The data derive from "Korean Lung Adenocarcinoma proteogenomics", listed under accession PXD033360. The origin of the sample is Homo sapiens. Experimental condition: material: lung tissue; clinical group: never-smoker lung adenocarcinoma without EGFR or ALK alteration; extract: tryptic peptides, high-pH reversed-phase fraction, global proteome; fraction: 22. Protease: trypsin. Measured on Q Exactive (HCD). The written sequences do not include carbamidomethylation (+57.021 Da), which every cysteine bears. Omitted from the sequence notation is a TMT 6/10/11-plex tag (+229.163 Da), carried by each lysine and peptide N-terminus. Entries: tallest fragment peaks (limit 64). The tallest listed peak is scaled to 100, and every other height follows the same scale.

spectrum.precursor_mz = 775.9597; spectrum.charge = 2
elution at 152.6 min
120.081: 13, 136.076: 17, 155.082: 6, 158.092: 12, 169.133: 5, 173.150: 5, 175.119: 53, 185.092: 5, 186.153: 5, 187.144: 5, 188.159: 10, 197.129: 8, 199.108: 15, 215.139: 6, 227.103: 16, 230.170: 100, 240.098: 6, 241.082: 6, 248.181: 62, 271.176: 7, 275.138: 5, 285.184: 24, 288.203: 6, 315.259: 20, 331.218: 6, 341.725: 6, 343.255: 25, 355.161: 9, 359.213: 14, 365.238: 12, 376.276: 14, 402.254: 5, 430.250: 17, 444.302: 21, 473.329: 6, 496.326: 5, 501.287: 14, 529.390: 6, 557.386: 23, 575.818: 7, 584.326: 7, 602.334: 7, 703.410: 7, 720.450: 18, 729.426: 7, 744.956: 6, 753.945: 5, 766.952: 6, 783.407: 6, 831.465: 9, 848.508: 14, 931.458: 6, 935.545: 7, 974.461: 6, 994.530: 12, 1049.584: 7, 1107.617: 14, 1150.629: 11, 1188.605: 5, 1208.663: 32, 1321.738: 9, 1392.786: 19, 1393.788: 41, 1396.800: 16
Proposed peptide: LTLYQSNTILR - confident
Calculated mass: 1549.9031 Da
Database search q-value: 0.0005
Protein: Glutathione S-transferase P (GSTP1, P09211)
Protein positions: 61-71
Precursor neutral mass: 1549.905 Da
Specificity: one end was not made by the enzyme
Order taken from the database: none
Fragment matches:
120.081: 13 = none, 136.076: 17 = immonium Y, 155.082: 6 = none, 158.092: 12 = y1-NH3+, 169.133: 5 = none, 173.150: 5 = none, 175.119: 53 = y1+, 185.092: 5 = none, 186.153: 5 = none, 187.144: 5 = none, 188.159: 10 = none, 197.129: 8 = none, 199.108: 15 = none, 215.139: 6 = none, 227.103: 16 = none, 230.170: 100 = cleaved tag, 240.098: 6 = none, 241.082: 6 = none, 248.181: 62 = none, 271.176: 7 = y2-NH3+, 275.138: 5 = none, 285.184: 24 = none, 288.203: 6 = y2+, 315.259: 20 = a1+, 331.218: 6 = none, 341.725: 6 = none, 343.255: 25 = b1+, 355.161: 9 = none, 359.213: 14 = none, 365.238: 12 = none, 376.276: 14 = none, 402.254: 5 = none, 430.250: 17 = none, 444.302: 21 = b2+, 473.329: 6 = none, 496.326: 5 = none, 501.287: 14 = none, 529.390: 6 = a3+, 557.386: 23 = b3+, 575.818: 7 = none, 584.326: 7 = none, 602.334: 7 = none, 703.410: 7 = y6+, 720.450: 18 = b4+, 729.426: 7 = none, 744.956: 6 = none, 753.945: 5 = none, 766.952: 6 = precursor-H2O++, 783.407: 6 = none, 831.465: 9 = y7+, 848.508: 14 = b5+, 931.458: 6 = none, 935.545: 7 = b6+, 974.461: 6 = none, 994.530: 12 = y8+, 1049.584: 7 = b7+, 1107.617: 14 = y9+, 1150.629: 11 = b8+, 1188.605: 5 = none, 1208.663: 32 = y10+, 1321.738: 9 = none, 1392.786: 19 = none, 1393.788: 41 = none, 1396.800: 16 = none